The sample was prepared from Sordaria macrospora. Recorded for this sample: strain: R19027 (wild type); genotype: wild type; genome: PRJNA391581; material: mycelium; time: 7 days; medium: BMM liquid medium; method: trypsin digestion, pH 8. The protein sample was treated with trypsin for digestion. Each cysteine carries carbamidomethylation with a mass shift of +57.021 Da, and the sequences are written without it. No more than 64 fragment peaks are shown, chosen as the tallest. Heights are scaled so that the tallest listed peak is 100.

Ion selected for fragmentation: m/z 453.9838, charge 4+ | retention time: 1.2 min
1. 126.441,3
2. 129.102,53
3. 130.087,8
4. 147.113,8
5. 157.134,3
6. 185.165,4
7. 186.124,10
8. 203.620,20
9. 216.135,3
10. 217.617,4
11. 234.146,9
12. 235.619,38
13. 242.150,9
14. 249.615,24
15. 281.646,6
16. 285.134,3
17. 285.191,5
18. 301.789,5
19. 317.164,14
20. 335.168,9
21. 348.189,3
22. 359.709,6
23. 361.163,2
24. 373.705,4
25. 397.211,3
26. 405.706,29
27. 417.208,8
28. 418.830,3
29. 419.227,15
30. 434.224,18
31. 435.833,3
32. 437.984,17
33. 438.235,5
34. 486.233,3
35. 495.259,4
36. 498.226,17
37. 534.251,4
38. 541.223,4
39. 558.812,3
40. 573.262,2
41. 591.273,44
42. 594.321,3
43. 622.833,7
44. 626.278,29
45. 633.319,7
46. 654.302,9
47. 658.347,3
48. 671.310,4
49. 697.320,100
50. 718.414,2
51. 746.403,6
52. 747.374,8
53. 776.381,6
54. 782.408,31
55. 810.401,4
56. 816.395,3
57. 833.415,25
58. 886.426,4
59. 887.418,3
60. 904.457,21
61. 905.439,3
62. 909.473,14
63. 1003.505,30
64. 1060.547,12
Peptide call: RM[Oxidation]GHAGAIVAGGKGDANSK
P(correct): 0.99
Modifications: oxidation on M2 | Cleavages seen: 15 of 18 | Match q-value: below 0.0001 | Protein match: Succinate--CoA ligase [ADP-forming] subunit alpha, mitochondrial (SMACR_03928, A0A8S9A0M0) | Protein positions: 283-301 | Taxon: Sordaria macrospora | Residues the ladder does not order: R1-G3, G12-K13
What each peak is: 129.102 y1-H2O; 130.087 y1-NH3; 147.113 y1; 186.124 int. GK; 216.135 y2-H2O; 234.146 y2; 242.150 int. GAI; 249.615 b4^2+; 285.134 b5^2+; 348.189 y3; 361.163 b3; 405.706 b8^2+; 417.208 y9^2+; 419.227 y4; 434.224 b4-CH4SO; 437.984 p-CH4SO^4+; 438.235 p-CH4SO^4+ isotope; 498.226 b4; 534.251 y5; 558.812 y12^2+; 573.262 y6-H2O; 591.273 y6; 594.321 y13^2+; 622.833 y14^2+; 626.278 b6; 633.319 b7-CH4SO; 658.347 y15^2+; 697.320 b7; 746.403 b8-CH4SO; 776.381 y8; 782.408 a8; 810.401 b8; 816.395 y9-NH3; 833.415 y9; 886.426 y10-H2O; 887.418 y10-NH3; 904.457 y10; 909.473 b9; 1003.505 y11